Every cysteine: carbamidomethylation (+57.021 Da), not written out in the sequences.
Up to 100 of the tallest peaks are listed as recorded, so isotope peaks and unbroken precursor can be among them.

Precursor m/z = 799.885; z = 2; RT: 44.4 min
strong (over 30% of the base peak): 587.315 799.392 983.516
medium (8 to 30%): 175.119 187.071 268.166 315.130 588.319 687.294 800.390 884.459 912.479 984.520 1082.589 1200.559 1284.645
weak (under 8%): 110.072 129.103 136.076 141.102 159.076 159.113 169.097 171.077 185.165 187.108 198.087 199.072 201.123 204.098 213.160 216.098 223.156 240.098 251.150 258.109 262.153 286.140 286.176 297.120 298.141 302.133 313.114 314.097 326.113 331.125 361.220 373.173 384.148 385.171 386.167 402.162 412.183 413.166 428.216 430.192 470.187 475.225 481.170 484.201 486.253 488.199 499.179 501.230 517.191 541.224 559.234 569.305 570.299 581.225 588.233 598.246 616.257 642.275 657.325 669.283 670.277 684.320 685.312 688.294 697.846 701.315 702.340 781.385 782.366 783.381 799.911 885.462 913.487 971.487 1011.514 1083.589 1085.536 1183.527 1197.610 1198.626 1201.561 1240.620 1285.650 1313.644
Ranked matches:
* GEQSDVAIPDPEVSR	0.99
PTMs: none; Formula: C66H107N19O27; Calculated monoisotopic mass: 1597.7584 Da; Share of listed intensity explained: 59%; Cleavages seen: 11 of 14; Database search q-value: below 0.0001; Protein match: Sigma-54 dependent transcriptional regulator, Fis family (MXAN_2501, Q1D9F3); Protein positions: 28-42; Order not fixed by the main ion series: G1-E2, I8-P9, P11-E12
Fragment annotation: 159.076 -> a2, 159.113 -> int(VS-CO), 169.097 -> int(VS-H2O), 175.119 -> y1, 187.071 -> b2, 187.108 -> int(VS), 198.087 -> int(QS-H2O), 216.098 -> int(QS), 240.098 -> int(EQ-H2O), 258.109 -> int(EQ), 262.153 -> y2, 286.140 -> int(DVA), 297.120 -> b3-H2O, 302.133 -> int(SDV), 313.114 -> int(QSD-H2O), 315.130 -> b3, 331.125 -> int(QSD), 361.220 -> y3, 373.173 -> int(SDVA), 384.148 -> b4-H2O, 402.162 -> b4, 430.192 -> int(QSDV), 499.179 -> b5-H2O, 517.191 -> b5, 569.305 -> y5-H2O, 587.315 -> y5, 588.319 -> y5 iso1, 598.246 -> b6-H2O, 616.257 -> b6, 669.283 -> b7-H2O, 685.312 -> y6-NH3, 687.294 -> b7, 688.294 -> b7 iso1, 697.846 -> y13-H2O²⁺, 702.340 -> y6, 781.385 -> y7-H2O, 782.366 -> b8-H2O, 912.479 -> y8, 913.487 -> y8 iso1, 983.516 -> y9, 984.520 -> y9 iso1, 1082.589 -> y10, 1083.589 -> y10 iso1, 1197.610 -> y11, 1284.645 -> y12, 1285.650 -> y12 iso1

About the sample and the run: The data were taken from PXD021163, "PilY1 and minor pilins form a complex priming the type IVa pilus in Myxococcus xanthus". The analysed material came from Myxococcus xanthus DK 1622. Sample conditions: strain: DK1622 derivative. Digestion protease: trypsin. The mass spectrometer used for acquisition was Q Exactive.